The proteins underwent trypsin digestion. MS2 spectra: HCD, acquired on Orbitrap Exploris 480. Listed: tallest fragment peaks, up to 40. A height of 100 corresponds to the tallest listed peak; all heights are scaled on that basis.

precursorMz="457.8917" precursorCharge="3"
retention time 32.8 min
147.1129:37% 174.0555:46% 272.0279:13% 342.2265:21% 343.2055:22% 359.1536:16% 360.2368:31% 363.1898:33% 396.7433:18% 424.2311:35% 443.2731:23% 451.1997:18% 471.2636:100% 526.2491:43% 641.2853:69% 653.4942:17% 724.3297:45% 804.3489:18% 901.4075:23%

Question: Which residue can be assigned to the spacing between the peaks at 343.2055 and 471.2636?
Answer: They sit 128.0581 apart, and that matches glutamine (Q) (residue mass 128.0586).

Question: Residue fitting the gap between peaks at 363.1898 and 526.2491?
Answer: The spacing comes out at 163.0593. That corresponds to tyrosine (Y), residue mass 163.0633.

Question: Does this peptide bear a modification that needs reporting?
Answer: The answer is no.

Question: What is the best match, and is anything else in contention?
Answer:
1) RVSQPYDYSEK (prob. 0.99)

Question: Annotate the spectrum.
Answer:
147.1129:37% [y1] 174.0555:46% [?] 272.0279:13% [?] 342.2265:21% [?] 343.2055:22% [b3] 359.1536:16% [?] 360.2368:31% [?] 363.1898:33% [y3] 396.7433:18% [?] 424.2311:35% [?] 443.2731:23% [a4] 451.1997:18% [y7++] 471.2636:100% [b4] 526.2491:43% [y4] 641.2853:69% [y5] 653.4942:17% [?] 724.3297:45% [?] 804.3489:18% [y6] 901.4075:23% [y7]

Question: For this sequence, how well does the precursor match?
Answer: From the calculated m/z, 457.8895, an error of +4.8 ppm follows.

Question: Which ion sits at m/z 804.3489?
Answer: Ion: y6. m/z: 804.3489. Corresponds to the last 6 residues (YDYSEK), charge 1+.